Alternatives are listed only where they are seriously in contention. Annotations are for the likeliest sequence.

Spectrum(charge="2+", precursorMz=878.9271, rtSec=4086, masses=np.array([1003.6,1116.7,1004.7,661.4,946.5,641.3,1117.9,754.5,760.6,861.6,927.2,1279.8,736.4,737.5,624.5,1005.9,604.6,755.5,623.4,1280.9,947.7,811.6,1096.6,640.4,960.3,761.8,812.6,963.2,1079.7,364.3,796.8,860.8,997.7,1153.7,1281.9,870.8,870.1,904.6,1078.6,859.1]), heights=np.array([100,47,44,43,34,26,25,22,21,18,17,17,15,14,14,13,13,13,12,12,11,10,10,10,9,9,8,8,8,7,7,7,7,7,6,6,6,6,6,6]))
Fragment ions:
  604.6 y5
  661.4 y6
  760.6 y7
  946.5 y9
  1003.6 y10
  1116.7 y11
  1279.8 y12
  640.4 y12++
  641.3 b5
  754.5 b6
  811.6 b7
  997.7 b9
  1096.6 b10
  1153.7 b11
  623.4 b5-H2O
  624.5 b5-NH3
  736.4 b6-H2O
  1078.6 b10-H2O
  1079.7 b10-NH3
  870.1 precursor-H2O++
  870.8 precursor-NH3++
  755.5 b6 iso1
  761.8 y7 iso1
  947.7 y9 iso1
  1004.7 y10 iso1
  1280.9 y12 iso1
Assignment: NTDFYIGGEVGNTLEK, probability 90%
Mods: none | Formula: C77H117N19O28 | Monoisotopic mass: 1755.8315 Da | Share of listed intensity explained: 77% | Backbone bonds with an ion: 7 of 15 | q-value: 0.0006 | Taxon: Homo sapiens | Neutral mass: 1755.840 Da | Termini: one end was not made by the enzyme | Residues the ladder does not order: N1-F4, G8-E9, N12-K16

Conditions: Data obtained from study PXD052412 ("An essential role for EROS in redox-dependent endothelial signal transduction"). The material is from Homo sapiens. Sample conditions: strain: HUVEC; material: cells. Cleaved with trypsin. Acquisition: CID on LTQ Orbitrap Elite. Fragment masses are of low resolution, good to about 0.5 m/z.